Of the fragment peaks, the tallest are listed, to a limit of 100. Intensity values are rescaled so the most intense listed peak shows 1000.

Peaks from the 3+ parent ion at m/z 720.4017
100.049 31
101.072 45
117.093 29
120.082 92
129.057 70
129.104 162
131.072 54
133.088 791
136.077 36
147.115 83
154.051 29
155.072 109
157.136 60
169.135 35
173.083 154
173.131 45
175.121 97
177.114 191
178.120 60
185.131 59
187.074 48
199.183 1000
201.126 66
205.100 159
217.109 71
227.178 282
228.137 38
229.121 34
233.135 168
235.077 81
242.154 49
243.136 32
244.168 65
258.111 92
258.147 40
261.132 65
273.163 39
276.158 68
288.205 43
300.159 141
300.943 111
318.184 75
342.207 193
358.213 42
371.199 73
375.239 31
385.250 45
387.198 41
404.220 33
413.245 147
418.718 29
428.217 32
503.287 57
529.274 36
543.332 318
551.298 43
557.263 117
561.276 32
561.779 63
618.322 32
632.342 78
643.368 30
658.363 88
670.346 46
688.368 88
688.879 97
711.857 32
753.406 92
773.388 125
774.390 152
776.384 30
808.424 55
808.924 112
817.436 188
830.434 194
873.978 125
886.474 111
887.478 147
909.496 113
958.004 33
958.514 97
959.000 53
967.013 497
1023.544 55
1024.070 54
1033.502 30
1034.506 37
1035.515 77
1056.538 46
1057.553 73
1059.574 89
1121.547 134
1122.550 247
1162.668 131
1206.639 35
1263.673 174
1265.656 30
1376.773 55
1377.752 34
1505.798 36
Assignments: y1 147.12 | y2 276.16 | y3 404.22 | y4 503.29 | y7 830.43 | y9 1059.57 | y10 1206.64 | y11 1263.67 | y11^2 632.34 | y12 1376.77 | y12^2 688.88 | y13 1505.80 | y13^2 753.41 | y14^2 817.44 | y15^2 873.98 | y16^2 909.50 | y17^2 967.01 | y18^2 1023.54 | b2 227.18 | b3 342.21 | b4 413.25 | y1-H2O 129.10 | y2-H2O 258.15 | y3-NH3 387.20 | y14-H2O^2 808.42 | y14-NH3^2 808.92 | y17-H2O^2 958.00 | a2 199.18 | a4 385.25 | internal IDA 300.16 | internal IGF 318.18 | internal IQE 371.20 | internal DAIQ 428.22 | Imm-Q 101.07 | Imm-F 120.08
Candidate sequences:
1) LIDAIQEIGFTKPTEVQEK [99%]
Modified residues: none
Formula: C97H159N23O32
Calculated mass: 2158.1522 Da
Precursor error: +14.4 ppm
Matched intensity: 45%
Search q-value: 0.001
Organism: Carnobacterium maltaromaticum
Specificity: one end was not made by the enzyme
Residues whose order the peaks leave open: T11-K12, P13-E15

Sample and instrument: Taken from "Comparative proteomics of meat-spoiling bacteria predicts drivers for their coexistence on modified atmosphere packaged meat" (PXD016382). The sample: material: bacterial cells; medium: meat simulation medium; time: exponential growth phase. Digestion of the proteins employed trypsin. Run on Q Exactive HF-X, fragmented with HCD.